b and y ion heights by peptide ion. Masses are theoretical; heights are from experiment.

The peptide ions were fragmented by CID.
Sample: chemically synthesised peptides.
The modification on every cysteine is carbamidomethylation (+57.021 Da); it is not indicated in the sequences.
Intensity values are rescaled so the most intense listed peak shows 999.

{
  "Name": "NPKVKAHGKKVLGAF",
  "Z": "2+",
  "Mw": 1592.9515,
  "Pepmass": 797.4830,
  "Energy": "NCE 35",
  "mz_values": [714.944, 650.914, 775.457, 679.425, 594.372, 439.266, 1027.605, 1155.700, 1088.669, 691.935, 740.462, 1254.768, 634.392, 627.888, 956.568, 960.574, 1300.821, 480.791, 544.838, 819.509, 294.145, 340.198, 514.306, 567.361, 638.398, 762.487, 506.297, 1187.737],
  "intensity_values": [999, 490, 180, 140, 110, 90, 90, 90, 80, 70, 70, 70, 60, 50, 50, 50, 50, 40, 40, 40, 30, 30, 30, 30, 30, 30, 20, 10],
  "label": ["b14++", "b12++", "b7", "b13++", "b11++", "b4", "y10", "y11", "b10", "y13++", "y14++", "y12", "y6", "y12++", "y9", "b9", "b12", "b9++", "b10++", "y8", "y3", "b3", "y10++", "b5", "b6", "y7", "y5", "b11"]
}

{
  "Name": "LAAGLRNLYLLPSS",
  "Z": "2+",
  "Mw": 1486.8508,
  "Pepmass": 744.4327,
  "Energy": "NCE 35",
  "mz_values": [1198.731, 290.135, 1085.647, 403.219, 679.366, 599.869, 972.562, 543.327, 687.891, 691.911, 809.499, 588.343, 516.303, 648.395, 486.785, 616.854, 652.372, 696.415, 1175.678, 582.372, 906.493, 1062.594],
  "intensity_values": [999, 350, 280, 130, 130, 110, 110, 90, 80, 60, 60, 50, 40, 30, 20, 20, 20, 20, 20, 10, 10, 10],
  "label": ["b11", "y3", "b10", "y4", "y6", "b11++", "b9", "b10++", "y13++", "b13++", "b8", "y10++", "y5", "b12++", "b9++", "y11++", "y12++", "b7", "y10", "b6", "y8", "y9"]
}

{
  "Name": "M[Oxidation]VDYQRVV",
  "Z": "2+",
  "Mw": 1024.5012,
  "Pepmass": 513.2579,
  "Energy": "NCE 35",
  "mz_values": [454.718, 779.405, 405.184, 664.378, 373.256, 501.314, 362.138, 247.111, 809.361, 439.740, 908.429, 653.260, 525.201, 217.155, 390.206, 878.473, 332.692],
  "intensity_values": [999, 640, 297, 234, 219, 203, 172, 140, 109, 94, 94, 78, 62, 47, 31, 31, 16],
  "label": ["b7++", "y6", "b6++", "y5", "y3", "y4", "b3", "b2", "b6", "y7++", "b7", "b5", "b4", "y2", "y6++", "y7", "y5++"]
}

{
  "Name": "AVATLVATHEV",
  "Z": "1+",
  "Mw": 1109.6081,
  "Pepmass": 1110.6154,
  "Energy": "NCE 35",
  "mz_values": [993.536, 864.494, 556.273, 940.510, 485.235, 655.341, 869.473, 384.188, 456.282, 626.387, 727.435, 555.350, 768.425, 1039.578],
  "intensity_values": [999, 200, 180, 90, 80, 70, 50, 40, 40, 40, 40, 30, 10, 10],
  "label": ["b10", "b9", "y5", "y9", "y4", "y6", "y8", "y3", "b5", "b7", "b8", "b6", "y7", "y10"]
}

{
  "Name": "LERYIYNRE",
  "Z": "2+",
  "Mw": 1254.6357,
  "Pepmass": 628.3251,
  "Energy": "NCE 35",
  "mz_values": [507.262, 857.415, 554.799, 581.268, 675.382, 694.352, 838.446, 952.489, 399.235, 562.298, 571.783, 418.204, 243.134, 304.162, 419.727],
  "intensity_values": [999, 435, 269, 243, 179, 179, 154, 154, 128, 77, 64, 51, 38, 26, 13],
  "label": ["y7++", "y6", "b8++", "y4", "b5", "y5", "b6", "b7", "b3", "b4", "y8++", "y3", "b2", "y2", "b6++"]
}

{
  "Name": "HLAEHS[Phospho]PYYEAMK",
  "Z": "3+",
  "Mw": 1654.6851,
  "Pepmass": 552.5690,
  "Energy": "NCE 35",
  "mz_values": [534.709, 451.230, 402.683, 703.278, 378.147, 654.258, 901.412, 251.150, 426.674, 478.233, 804.360, 641.296, 689.777, 294.648, 759.820, 508.205, 349.190, 588.289, 589.737, 322.187, 603.238, 755.287, 175.099, 226.119, 239.620, 852.340, 278.153, 667.760, 1068.411],
  "intensity_values": [999, 948, 794, 692, 615, 487, 461, 410, 384, 384, 384, 307, 307, 282, 282, 205, 179, 154, 128, 77, 77, 77, 51, 51, 51, 51, 26, 26, 26],
  "label": ["y8++", "b4", "y6++", "y11++", "b6++", "b10++", "y7", "b2", "b7++", "y4", "y6", "y5", "b11++", "b5++", "y12++", "b8++", "y3", "b5", "b9++", "b3", "y9++", "b6", "y3++", "b4++", "y4++", "b7", "y2", "y10++", "y8"]
}

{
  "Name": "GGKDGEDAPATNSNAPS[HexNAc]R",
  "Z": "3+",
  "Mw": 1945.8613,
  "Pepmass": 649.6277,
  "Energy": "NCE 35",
  "mz_values": [562.283, 609.292, 730.300, 693.300, 633.320, 747.363, 600.760, 659.263, 916.917, 449.699, 557.244, 500.223, 544.236, 834.395, 898.390, 415.194, 657.781, 795.356, 525.247, 999.438, 948.438, 358.172, 886.882, 417.701, 414.180, 702.323, 1049.486, 1113.481, 1385.593, 281.645, 317.164, 374.185, 741.826, 827.353, 1200.513, 465.230, 1120.523, 474.723, 560.765],
  "intensity_values": [999, 749, 569, 529, 390, 290, 270, 240, 200, 170, 160, 150, 140, 140, 140, 130, 120, 110, 90, 90, 80, 70, 70, 60, 50, 40, 40, 40, 40, 30, 30, 30, 30, 30, 30, 20, 20, 10, 10],
  "label": ["y3", "y10++", "b8", "b15++", "y4", "y5", "b13++", "b7", "y16++", "b10++", "b12++", "b11++", "b6", "y6", "b10", "b5", "b14++", "y14++", "y8++", "b11", "y7", "b4", "b17++", "y6++", "b9++", "y12++", "y8", "b12", "b15", "y3++", "y4++", "y5++", "b16++", "b9", "b13", "y2", "y9", "y7++", "y9++"]
}

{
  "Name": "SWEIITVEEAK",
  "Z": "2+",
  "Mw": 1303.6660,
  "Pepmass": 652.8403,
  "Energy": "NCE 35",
  "mz_values": [676.351, 789.435, 1031.562, 902.519, 629.329, 516.245, 403.161, 274.119, 476.235, 575.304, 730.377, 829.445, 347.193, 609.324, 1158.568, 958.488, 1087.531, 218.150],
  "intensity_values": [999, 999, 989, 579, 549, 529, 519, 490, 370, 310, 180, 90, 80, 70, 70, 60, 40, 20],
  "label": ["y6", "y7", "y9", "y8", "b5", "b4", "b3", "b2", "y4", "y5", "b6", "b7", "y3", "y10++", "b10", "b8", "b9", "y2"]
}

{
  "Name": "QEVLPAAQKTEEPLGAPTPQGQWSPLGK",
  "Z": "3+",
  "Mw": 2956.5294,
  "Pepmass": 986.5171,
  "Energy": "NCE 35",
  "mz_values": [1244.645, 1295.674, 817.438, 648.341, 1301.187, 1097.574, 1350.721, 831.938, 549.291, 683.859, 712.370, 946.481, 1229.124, 1061.052, 872.462, 930.989, 965.541, 1160.600, 1195.632, 1272.640, 1423.733, 414.271, 501.303, 687.382, 1324.674, 1366.711, 638.351, 796.420, 1136.084, 1196.119, 1662.870, 357.177, 470.261, 599.814, 709.388, 815.441, 881.960, 1043.544, 1633.870, 598.320, 880.465, 1066.589, 1125.082, 1198.621, 1406.219, 483.274, 711.367, 767.909, 768.912, 837.446, 979.515, 997.005, 1000.521, 1072.055, 1377.708, 1421.727, 533.798, 567.314, 662.841, 1534.811, 1536.817, 1591.833, 1762.912],
  "intensity_values": [999, 490, 300, 290, 240, 220, 180, 160, 150, 130, 110, 110, 100, 80, 70, 70, 70, 70, 70, 70, 70, 60, 60, 60, 60, 60, 50, 50, 50, 50, 50, 40, 40, 40, 40, 40, 40, 40, 40, 30, 30, 30, 30, 30, 30, 20, 20, 20, 20, 20, 20, 20, 20, 20, 20, 20, 10, 10, 10, 10, 10, 10, 10],
  "label": ["y24++", "y12", "y16++", "y12++", "y25++", "y10", "y26++", "b16++", "y10++", "y13++", "y14++", "y18++", "b23++", "y20++", "y8", "b18++", "b9", "y22++", "b11", "b24++", "y14", "y4", "y5", "y6", "b12", "y13", "b6", "b15++", "b22++", "y23++", "b16", "b3", "b4", "y11++", "b7", "y7", "y17++", "b20++", "y16", "b11++", "b17++", "b10", "y21++", "y11", "b27++", "b9++", "b13++", "b14++", "y15++", "b8", "b19++", "y19++", "y9", "b21++", "b26++", "b13", "b10++", "b5", "b12++", "b14", "y15", "b15", "y17"]
}

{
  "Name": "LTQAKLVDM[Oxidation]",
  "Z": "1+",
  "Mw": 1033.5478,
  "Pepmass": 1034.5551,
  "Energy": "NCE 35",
  "mz_values": [869.509, 754.482, 655.414, 414.235, 542.330, 621.328, 692.365, 820.423],
  "intensity_values": [999, 350, 220, 60, 50, 50, 40, 20],
  "label": ["b8", "b7", "b6", "b4", "b5", "y5", "y6", "y7"]
}